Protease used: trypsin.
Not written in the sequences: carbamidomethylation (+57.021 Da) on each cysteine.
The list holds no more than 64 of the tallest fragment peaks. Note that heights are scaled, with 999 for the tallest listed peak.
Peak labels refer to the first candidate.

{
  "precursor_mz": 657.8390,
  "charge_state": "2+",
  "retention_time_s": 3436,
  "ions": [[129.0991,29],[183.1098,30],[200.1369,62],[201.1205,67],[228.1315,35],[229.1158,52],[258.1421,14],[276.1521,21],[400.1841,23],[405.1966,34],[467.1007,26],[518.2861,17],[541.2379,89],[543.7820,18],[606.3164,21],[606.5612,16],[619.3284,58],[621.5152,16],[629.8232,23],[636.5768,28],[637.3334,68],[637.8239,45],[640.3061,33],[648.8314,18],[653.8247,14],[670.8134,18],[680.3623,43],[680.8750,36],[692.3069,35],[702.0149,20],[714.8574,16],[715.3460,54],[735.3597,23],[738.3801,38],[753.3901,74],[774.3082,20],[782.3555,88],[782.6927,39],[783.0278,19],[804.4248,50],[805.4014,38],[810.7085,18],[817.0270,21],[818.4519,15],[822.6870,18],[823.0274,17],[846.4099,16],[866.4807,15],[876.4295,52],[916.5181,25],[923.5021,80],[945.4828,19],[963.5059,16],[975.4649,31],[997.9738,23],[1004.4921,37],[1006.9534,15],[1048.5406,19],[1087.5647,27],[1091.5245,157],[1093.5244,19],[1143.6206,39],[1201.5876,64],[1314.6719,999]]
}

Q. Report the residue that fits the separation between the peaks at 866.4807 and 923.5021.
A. The gap amounts to 57.0214; the matching residue is glycine (G) at residue mass 57.0215.

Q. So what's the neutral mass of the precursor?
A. It comes to 1313.663 Da, via (m/z − 1.00728) × 2.

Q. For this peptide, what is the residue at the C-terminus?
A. Valine, written V.

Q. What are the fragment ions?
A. y6 (541.24), y7 (640.31), y8 (753.39), y9 (866.48), y10 (923.50), y11++ (543.78), y12 (1201.59), b2 (229.12), a2 (201.12), precursor-H2O++ (648.83), precursor (1314.67)

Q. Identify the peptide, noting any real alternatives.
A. IDYGIIVHGDGGV
ID confidence: 99%